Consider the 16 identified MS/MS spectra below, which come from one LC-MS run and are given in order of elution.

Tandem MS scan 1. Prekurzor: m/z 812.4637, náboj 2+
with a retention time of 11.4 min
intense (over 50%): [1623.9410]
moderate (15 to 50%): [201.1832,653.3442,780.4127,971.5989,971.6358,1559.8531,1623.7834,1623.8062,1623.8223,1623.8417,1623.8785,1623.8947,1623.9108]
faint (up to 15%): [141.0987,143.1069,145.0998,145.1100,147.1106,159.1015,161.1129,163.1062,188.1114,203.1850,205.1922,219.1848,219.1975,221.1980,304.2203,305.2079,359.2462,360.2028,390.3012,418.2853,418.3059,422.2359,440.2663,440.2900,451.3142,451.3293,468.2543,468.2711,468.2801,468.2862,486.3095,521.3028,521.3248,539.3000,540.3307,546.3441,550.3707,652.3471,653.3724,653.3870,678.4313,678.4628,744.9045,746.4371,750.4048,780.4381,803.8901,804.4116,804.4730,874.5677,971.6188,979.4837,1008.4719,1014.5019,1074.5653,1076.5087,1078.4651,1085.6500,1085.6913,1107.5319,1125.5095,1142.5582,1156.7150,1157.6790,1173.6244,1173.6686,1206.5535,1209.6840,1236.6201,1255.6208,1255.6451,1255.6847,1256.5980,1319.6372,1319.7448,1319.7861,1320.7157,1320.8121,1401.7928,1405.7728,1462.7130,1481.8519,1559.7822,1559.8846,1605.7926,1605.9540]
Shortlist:
1. [+304.2054]-YANPPVQVK[+304.2054] (0.90)
Calculated mass: 1622.9606 Da
Bonds covered: 5 of 8
Measured neutral mass: 1622.913 Da
Identified fragments: 653.34 b3 | 971.62 y6 | 451.31 y1 | 874.57 y5 | 750.40 b4 | 1173.67 b8 | 1156.72 y8 | 521.30 b2-H2O | 1085.65 y7 | 468.28 b1 | 486.31 y6++

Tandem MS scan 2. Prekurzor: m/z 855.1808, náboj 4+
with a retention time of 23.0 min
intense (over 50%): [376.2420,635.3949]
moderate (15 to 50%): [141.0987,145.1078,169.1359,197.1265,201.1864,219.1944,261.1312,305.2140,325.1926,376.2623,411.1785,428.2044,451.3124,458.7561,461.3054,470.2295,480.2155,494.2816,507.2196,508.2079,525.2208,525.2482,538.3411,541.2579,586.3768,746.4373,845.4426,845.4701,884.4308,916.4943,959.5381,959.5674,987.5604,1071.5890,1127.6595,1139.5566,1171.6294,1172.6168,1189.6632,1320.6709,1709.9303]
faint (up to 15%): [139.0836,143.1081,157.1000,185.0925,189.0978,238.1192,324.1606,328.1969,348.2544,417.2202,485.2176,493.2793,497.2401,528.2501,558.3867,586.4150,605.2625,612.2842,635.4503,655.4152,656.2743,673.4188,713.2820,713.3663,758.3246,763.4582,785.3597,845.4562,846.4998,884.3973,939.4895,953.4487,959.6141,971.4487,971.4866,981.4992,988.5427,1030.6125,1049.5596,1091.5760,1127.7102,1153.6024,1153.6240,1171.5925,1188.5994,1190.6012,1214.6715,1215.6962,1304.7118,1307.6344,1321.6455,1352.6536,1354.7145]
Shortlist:
1. [+304.2054]-APISGDAATTMPPESNPYVSPAPVQPSK[+304.2054] (0.90)
Calculated mass: 3416.7747 Da
Bonds covered: 15 of 27
Measured neutral mass: 3416.694 Da
Identified fragments: 635.39 y3 | 376.24 b1 | 451.31 y1 | 586.38 b3 | 959.57 y6 | 916.49 b7 | 1127.66 y8 | 538.34 y2 | 1171.63 b10-H2O | 541.26 int. PISGDA | 845.47 b6 | 746.44 y4-NH3 | 959.54 a8 | 1320.67 b11 | 987.56 b8 | 1049.56 y17++ | 763.46 y4 | 348.25 a1 | 673.42 b4 | 655.42 b4-H2O | 1214.67 y9 | 558.39 a3 | 1030.61 y7

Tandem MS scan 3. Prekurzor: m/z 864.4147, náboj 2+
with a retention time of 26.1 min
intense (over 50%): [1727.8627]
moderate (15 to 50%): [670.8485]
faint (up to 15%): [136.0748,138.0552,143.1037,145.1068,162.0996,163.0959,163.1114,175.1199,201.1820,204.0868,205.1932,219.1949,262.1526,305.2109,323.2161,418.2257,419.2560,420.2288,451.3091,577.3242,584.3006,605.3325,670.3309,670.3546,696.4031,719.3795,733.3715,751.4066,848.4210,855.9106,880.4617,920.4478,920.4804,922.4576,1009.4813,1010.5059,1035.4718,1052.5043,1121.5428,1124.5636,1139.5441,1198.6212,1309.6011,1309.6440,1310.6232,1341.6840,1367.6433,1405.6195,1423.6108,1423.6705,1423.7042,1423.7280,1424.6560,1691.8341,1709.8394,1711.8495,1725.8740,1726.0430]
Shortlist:
1. [+304.2054]-NWNEFGSEVVSR (0.90)
Calculated mass: 1726.8582 Da
Bonds covered: 10 of 11
Measured neutral mass: 1726.815 Da
Identified fragments: 1727.86 precursor | 419.26 b1 | 855.91 precursor-NH3++ | 880.46 y8 | 175.12 y1 | 305.21 cleaved tag | 1309.60 y11 | 1035.47 b6-NH3 | 733.37 y7 | 719.38 b3 | 605.33 b2 | 1367.64 b9 | 848.42 b4 | 262.15 y2 | 1052.50 b6 | 1121.54 b7-H2O | 1009.48 y9 | 1139.54 b7

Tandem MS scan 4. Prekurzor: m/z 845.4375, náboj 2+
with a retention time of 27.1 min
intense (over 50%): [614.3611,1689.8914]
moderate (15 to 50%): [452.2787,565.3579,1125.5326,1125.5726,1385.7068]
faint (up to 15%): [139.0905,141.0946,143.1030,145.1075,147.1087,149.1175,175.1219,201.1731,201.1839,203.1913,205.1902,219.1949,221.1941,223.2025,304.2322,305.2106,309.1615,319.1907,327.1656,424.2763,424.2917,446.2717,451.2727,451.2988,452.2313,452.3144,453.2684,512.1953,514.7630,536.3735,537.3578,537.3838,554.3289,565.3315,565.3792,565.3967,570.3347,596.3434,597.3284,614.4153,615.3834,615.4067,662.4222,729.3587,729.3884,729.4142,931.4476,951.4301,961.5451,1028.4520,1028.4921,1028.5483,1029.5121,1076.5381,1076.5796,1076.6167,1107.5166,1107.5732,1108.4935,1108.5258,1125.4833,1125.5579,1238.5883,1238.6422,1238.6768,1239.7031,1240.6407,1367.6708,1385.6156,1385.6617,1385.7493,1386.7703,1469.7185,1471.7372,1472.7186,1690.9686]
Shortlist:
1. [+304.2054]-FLPPSDDPATGLR (0.99)
Calculated mass: 1688.9040 Da
Bonds covered: 8 of 12
Measured neutral mass: 1688.860 Da
Identified fragments: 614.36 y6 | 452.28 b1 | 565.36 b2 | 1076.54 b7 | 1238.64 y12 | 729.39 y7 | 424.29 a1 | 512.20 int. PPSDD | 305.21 cleaved tag | 175.12 y1 | 961.55 b6 | 596.34 y6-H2O | 1028.49 y10 | 1125.56 y11 | 597.33 y6-NH3 | 1108.53 y11-NH3 | 931.45 y9 | 662.42 b3 | 446.27 y4 | 327.17 int. PATG | 514.76 y10++

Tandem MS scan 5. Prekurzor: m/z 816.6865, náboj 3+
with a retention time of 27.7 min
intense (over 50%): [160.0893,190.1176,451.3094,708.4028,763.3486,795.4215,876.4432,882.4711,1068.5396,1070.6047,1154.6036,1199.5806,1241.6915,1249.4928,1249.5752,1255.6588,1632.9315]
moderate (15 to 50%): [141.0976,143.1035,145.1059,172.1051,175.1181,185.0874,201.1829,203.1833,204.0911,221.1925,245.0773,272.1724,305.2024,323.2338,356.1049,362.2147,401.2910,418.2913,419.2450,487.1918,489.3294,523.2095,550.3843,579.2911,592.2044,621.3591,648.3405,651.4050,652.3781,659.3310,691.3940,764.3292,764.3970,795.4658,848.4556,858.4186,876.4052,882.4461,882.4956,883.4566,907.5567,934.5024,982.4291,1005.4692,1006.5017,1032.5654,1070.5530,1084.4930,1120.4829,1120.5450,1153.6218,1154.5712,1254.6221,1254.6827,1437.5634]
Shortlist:
1. [+304.2054]-NNDDLEDEMGESSGSYIIR (0.99)
Calculated mass: 2447.1065 Da
Bonds covered: 10 of 18
Measured neutral mass: 2447.038 Da
Identified fragments: 1068.54 y10 | 708.40 y6 | 882.47 y8 | 763.35 b4 | 795.42 y7 | 876.44 b5 | 1199.58 y11 | 175.12 y1 | 1005.47 b6 | 401.29 y3 | 858.42 b5-H2O

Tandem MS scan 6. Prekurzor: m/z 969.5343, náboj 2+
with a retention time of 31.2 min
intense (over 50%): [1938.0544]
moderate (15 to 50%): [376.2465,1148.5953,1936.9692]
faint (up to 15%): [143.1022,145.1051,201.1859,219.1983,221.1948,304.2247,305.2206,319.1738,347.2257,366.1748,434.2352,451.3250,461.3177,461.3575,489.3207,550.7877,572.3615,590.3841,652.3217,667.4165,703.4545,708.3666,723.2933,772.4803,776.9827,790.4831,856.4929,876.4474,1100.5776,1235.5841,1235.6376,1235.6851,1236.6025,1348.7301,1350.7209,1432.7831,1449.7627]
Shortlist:
1. [+304.2054]-AITLSPNATLYAVGSR (0.90)
Calculated mass: 1937.0889 Da
Bonds covered: 6 of 15
Measured neutral mass: 1937.054 Da
Identified fragments: 1148.60 y11 | 376.25 b1 | 1449.76 y14 | 790.48 b5 | 1348.73 y13 | 703.45 b4 | 1235.64 y12 | 590.38 b3 | 1432.78 b11-NH3 | 572.36 b3-H2O | 319.17 y3 | 772.48 b5-H2O

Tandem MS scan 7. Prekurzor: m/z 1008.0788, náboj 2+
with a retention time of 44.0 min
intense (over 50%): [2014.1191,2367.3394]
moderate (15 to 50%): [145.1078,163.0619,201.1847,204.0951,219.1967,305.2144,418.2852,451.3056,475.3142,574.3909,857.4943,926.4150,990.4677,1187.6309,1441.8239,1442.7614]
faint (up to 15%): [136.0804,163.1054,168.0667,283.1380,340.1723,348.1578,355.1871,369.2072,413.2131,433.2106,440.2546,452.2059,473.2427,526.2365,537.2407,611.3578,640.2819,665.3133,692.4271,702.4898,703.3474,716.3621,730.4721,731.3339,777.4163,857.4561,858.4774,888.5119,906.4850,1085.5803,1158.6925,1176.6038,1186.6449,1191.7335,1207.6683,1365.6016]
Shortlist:
1. [+304.2054]-IGVGVVTLDGTILSNPR (0.90)
Calculated mass: 2014.1729 Da
Bonds covered: 7 of 16
Measured neutral mass: 2014.143 Da
Identified fragments: 857.49 y8 | 574.39 b3 | 1441.82 y14 | 475.31 b2 | 1158.69 b9 | 1085.58 y10 | 730.47 b5 | 1186.64 y11 | 473.24 y4

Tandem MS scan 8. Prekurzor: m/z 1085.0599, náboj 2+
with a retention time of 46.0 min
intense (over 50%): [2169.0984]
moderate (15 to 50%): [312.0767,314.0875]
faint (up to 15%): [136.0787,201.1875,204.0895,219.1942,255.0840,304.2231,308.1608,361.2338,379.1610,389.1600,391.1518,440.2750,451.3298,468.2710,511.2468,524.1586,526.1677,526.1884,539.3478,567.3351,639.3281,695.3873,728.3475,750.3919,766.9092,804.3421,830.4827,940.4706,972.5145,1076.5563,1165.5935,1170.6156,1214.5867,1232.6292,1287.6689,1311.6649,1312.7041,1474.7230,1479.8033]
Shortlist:
1. [+304.2054]-YVQYNIYGNLFEVSR (0.90)
Calculated mass: 2168.1209 Da
Bonds covered: 5 of 14
Measured neutral mass: 2168.105 Da
Identified fragments: 468.27 b1 | 1311.66 y11 | 440.28 a1 | 567.34 b2 | 1076.56 precursor-NH3++ | 972.51 b5 | 1474.72 y12 | 539.35 a2 | 695.39 b3 | 1287.67 b8-H2O

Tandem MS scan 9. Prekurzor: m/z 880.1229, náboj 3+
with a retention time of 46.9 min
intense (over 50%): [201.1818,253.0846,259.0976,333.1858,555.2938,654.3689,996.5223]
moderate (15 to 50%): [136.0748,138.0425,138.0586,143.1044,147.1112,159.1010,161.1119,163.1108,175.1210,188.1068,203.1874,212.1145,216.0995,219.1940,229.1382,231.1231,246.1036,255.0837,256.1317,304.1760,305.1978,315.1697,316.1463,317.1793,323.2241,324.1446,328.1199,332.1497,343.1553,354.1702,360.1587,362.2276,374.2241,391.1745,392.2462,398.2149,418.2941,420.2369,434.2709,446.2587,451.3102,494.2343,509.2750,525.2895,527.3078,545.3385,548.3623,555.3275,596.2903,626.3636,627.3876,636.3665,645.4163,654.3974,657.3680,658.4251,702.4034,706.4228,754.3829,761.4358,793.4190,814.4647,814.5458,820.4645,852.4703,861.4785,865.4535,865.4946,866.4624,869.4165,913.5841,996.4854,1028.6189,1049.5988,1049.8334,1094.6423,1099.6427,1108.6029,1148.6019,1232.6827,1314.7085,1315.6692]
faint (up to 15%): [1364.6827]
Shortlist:
1. [+304.2054]-SYVPNMISGASQADVGVLVISAR (0.90)
Calculated mass: 2637.4103 Da
Bonds covered: 10 of 22
Measured neutral mass: 2637.347 Da
Identified fragments: 654.37 b3 | 996.52 b6 | 333.19 y3 | 175.12 y1 | 1028.62 y10 | 658.43 y6 | 913.58 y9 | 392.25 b1 | 545.34 y5 | 1099.64 y11 | 216.10 int. SGA | 136.07 imm(Y) | 527.31 a2 | 636.37 b3-H2O

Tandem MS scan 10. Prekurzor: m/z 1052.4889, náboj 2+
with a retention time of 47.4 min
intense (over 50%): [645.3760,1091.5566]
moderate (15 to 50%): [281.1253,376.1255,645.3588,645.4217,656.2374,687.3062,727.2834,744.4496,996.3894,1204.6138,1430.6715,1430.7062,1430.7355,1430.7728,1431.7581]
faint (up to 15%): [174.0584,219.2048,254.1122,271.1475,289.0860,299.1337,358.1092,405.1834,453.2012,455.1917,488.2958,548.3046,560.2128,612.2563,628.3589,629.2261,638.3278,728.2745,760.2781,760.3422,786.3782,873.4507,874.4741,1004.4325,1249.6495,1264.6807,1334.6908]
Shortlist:
1. [+42.0106]-MDSPSNPEISMEVPPYLR (0.90)
Calculated mass: 2102.9653 Da
Bonds covered: 6 of 17
Measured neutral mass: 2102.963 Da
Identified fragments: 645.38 y5 | 1091.56 y9 | 1430.74 y12 | 996.39 b9-NH3 | 744.45 y6 | 687.31 int. PEISME | 281.13 int. PSN-H2O | 656.24 b6-H2O | 289.09 b2 | 358.11 b3-H2O | 299.13 int. PSN | 174.06 b1

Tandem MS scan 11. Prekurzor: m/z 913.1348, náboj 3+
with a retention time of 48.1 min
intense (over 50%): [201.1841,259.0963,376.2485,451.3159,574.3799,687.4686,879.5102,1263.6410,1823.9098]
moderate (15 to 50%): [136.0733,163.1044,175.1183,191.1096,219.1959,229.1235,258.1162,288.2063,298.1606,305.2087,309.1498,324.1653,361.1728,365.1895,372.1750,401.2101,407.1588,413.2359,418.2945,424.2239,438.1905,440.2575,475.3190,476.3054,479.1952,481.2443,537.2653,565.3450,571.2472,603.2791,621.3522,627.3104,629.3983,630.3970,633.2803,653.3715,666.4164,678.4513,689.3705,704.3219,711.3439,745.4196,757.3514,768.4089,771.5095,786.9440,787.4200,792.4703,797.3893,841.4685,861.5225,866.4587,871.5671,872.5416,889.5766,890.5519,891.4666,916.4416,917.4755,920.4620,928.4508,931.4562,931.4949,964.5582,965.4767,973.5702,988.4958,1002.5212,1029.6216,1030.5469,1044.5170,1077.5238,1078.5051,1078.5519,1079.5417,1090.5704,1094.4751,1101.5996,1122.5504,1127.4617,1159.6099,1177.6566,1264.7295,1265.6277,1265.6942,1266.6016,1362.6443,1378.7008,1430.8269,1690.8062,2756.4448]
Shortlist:
1. [+304.2054]-LFINSPGGSVTAGMGIYDAMK[+304.2054] (0.90)
Calculated mass: 2736.4440 Da
Bonds covered: 8 of 20
Measured neutral mass: 2736.383 Da
Identified fragments: 451.32 y1 | 879.51 b5 | 1101.60 y7 | 418.29 b1 | 678.45 b3 | 768.41 y4 | 931.49 y5 | 1078.55 y19-NH3++ | 861.52 b5-H2O | 136.07 imm(Y) | 1177.66 b9

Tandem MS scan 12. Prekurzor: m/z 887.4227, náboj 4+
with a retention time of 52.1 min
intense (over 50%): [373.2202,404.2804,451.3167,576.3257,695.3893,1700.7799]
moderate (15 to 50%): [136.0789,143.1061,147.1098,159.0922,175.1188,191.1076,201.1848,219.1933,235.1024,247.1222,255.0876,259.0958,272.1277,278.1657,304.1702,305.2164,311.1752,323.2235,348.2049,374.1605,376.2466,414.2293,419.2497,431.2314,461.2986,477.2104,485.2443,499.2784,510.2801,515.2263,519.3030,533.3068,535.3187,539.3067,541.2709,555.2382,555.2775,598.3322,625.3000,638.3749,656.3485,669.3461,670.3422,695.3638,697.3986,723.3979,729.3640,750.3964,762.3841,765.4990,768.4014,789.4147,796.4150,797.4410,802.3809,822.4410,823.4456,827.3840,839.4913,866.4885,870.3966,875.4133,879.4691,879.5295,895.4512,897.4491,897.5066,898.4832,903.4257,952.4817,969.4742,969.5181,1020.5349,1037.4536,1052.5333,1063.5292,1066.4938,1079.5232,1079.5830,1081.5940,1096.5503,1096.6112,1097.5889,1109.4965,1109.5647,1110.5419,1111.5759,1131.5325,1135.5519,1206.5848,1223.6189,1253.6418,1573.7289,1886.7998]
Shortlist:
1. [+304.2054]-VGDFVDDGLNGSLETIDGGWVQATTPPQPTR (0.90)
Calculated mass: 3545.7581 Da
Bonds covered: 9 of 30
Measured neutral mass: 3545.662 Da
Identified fragments: 695.39 y6 | 404.28 b1 | 373.22 y3 | 576.33 b3 | 723.40 b4 | 159.09 imm(W) | 598.33 y5 | 175.12 y1 | 879.47 y8-H2O | 1052.53 b7 | 461.30 b2

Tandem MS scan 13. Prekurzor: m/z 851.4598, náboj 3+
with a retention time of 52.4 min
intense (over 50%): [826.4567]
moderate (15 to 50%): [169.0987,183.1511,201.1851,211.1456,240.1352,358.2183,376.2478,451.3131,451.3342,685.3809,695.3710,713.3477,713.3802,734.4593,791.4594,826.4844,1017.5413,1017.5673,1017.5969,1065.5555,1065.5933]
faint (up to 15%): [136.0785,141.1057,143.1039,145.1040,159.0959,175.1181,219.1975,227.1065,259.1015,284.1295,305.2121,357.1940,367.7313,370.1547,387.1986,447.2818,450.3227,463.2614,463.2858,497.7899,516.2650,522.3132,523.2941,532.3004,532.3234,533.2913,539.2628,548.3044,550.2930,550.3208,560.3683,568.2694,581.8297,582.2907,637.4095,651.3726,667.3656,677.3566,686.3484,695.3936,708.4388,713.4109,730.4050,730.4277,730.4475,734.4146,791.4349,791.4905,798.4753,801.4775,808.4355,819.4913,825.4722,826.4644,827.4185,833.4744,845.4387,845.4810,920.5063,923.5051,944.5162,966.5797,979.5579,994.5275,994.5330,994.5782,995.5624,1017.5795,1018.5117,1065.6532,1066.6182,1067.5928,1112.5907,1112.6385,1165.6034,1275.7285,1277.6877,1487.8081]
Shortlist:
1. [+304.2054]-ASSYIPAAPIFLPEGPWK[+304.2054] (0.99)
Calculated mass: 2551.4300 Da
Bonds covered: 15 of 17
Measured neutral mass: 2551.358 Da
Identified fragments: 713.38 b4 | 1065.59 b8 | 1017.57 y6 | 240.14 int. PAA | 451.31 y1 | 685.38 a4 | 376.25 b1 | 734.46 y3 | 695.37 b4-H2O | 791.46 y4 | 532.30 b3-H2O | 136.08 imm(Y) | 994.53 b7 | 920.51 y5 | 637.41 y2 | 305.21 cleaved tag | 550.32 b3 | 1112.64 y7-H2O | 826.46 b5 | 463.29 b2 | 1275.73 b10 | 845.48 precursor-H2O+++ | 367.73 y3++ | 522.31 a3 | 923.51 b6 | 808.44 b5-H2O

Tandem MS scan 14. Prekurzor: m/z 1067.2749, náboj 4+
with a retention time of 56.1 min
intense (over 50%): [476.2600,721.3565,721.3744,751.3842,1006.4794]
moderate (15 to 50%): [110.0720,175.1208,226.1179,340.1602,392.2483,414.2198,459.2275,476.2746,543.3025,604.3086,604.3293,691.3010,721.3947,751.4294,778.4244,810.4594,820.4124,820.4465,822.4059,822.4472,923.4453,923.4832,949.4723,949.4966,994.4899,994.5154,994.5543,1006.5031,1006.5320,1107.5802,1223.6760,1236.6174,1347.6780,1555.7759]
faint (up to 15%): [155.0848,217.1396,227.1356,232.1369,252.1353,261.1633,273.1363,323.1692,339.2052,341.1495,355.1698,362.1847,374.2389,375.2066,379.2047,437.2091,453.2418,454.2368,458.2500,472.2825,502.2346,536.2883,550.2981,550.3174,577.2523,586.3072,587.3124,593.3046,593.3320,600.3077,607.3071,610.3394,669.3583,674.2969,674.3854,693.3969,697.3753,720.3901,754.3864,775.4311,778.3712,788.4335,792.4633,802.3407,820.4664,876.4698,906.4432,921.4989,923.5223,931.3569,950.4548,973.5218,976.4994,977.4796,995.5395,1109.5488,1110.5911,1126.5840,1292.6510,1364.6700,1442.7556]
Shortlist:
1. [+304.2054]-SSGGQVEGPPGANLFIYHIPQEFGDQELATAFQPFGR (0.99)
Calculated mass: 4265.1125 Da
Bonds covered: 20 of 36
Measured neutral mass: 4265.070 Da
Identified fragments: 751.38 y6 | 476.26 y4 | 721.37 b5 | 1006.50 b8 | 949.50 b7 | 923.48 y8 | 1107.58 y10 | 822.41 y7 | 820.45 b6 | 459.23 y4-NH3 | 994.52 y9 | 1555.78 b14 | 392.25 b1 | 1236.62 y11 | 110.07 imm(H) | 1347.68 y12-NH3 | 175.12 y1 | 226.12 int. PGA | 604.33 y5 | 340.16 int. PGAN | 362.18 y3-NH3 | 536.29 b3 | 458.25 y4-H2O | 1364.67 y12 | 252.14 int. GPP | 550.30 int. PPGANL | 593.30 b4 | 906.44 y8-NH3 | 977.48 y9-NH3 | 232.14 y2 | 323.17 int. PPGA | 374.24 int. LFI | 437.21 int. PPGAN | 600.31 int. PGANLF | 379.20 y3 | 976.50 y9-H2O | 453.24 y8-H2O++

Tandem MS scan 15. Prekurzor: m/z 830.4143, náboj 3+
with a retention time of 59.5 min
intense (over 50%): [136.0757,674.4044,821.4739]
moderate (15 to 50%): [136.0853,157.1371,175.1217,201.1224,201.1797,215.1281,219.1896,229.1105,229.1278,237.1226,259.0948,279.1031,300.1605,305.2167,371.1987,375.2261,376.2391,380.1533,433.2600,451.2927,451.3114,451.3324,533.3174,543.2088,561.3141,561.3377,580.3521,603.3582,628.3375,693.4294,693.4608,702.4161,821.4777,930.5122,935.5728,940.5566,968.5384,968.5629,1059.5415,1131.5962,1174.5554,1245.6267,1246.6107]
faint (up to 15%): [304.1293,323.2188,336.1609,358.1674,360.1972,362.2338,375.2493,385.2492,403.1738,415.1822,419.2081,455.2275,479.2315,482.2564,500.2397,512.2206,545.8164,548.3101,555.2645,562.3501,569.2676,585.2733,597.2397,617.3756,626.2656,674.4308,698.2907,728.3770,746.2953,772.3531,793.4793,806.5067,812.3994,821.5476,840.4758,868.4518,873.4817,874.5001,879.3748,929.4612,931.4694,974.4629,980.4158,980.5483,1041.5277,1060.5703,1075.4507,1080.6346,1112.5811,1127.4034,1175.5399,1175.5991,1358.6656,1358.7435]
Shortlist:
1. [+304.2054]-GAQLFFYLADEGGNVLDLSR (0.99)
Calculated mass: 2488.2905 Da
Bonds covered: 13 of 19
Measured neutral mass: 2488.221 Da
Identified fragments: 136.08 imm(Y) | 674.40 b4 | 561.34 b3 | 930.51 y9 | 175.12 y1 | 1131.60 b7 | 968.56 b6 | 1245.63 y12 | 1174.56 y11 | 237.12 y4-NH3++ | 821.48 b5 | 702.42 y6 | 940.56 a6 | 1059.54 y10 | 362.23 b1 | 1041.53 y10-H2O | 873.48 y8 | 1358.67 y13

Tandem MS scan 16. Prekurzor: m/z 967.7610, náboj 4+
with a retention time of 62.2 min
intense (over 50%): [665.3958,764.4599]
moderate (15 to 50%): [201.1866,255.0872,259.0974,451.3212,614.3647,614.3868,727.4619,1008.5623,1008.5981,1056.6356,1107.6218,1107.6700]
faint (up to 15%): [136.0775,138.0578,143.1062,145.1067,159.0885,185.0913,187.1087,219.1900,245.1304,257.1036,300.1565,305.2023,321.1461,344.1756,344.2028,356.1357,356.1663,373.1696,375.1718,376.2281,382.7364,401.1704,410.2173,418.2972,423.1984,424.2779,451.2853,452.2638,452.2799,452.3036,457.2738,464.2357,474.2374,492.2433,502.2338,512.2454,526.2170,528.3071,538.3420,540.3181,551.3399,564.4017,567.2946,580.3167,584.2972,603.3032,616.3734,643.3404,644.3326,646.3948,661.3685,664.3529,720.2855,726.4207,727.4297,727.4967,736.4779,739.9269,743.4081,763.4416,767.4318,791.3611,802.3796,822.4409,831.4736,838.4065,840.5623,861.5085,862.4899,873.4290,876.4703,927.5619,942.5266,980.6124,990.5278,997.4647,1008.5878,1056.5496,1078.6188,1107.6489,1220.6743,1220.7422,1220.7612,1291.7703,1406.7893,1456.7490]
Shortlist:
1. [+304.2054]-FVNVPFVIADATTLTQAGYVGEDVESILYK[+304.2054] (0.99)
Calculated mass: 3867.0807 Da
Bonds covered: 15 of 29
Measured neutral mass: 3867.015 Da
Identified fragments: 764.46 b4 | 665.40 b3 | 451.32 y1 | 727.46 y3 | 614.39 y2 | 1056.64 y6 | 136.08 imm(Y) | 1107.65 b7 | 1220.74 b8 | 551.34 b2 | 300.16 int. IAD | 1008.59 b6 | 1291.77 b9 | 1406.79 b10 | 840.56 y4 | 861.51 b5 | 643.34 int. PFVIAD | 424.28 a1 | 452.28 b1

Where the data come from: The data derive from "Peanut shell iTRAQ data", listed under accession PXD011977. Material from Arachis hypogaea was analysed. iTRAQ-labelled peptides pooled, fractionated by high-pH (pH 9.8) reversed-phase HPLC on a Prominence system, fractions analysed on a TripleTOF 5600. Conditions of this sample: run type: fraction series; material: shell; extract: high-pH reversed-phase peptide fraction; itraq channels: mixed treatment conditions. Enzymatic digestion was performed using trypsin. These spectra were measured on TripleTOF 5600.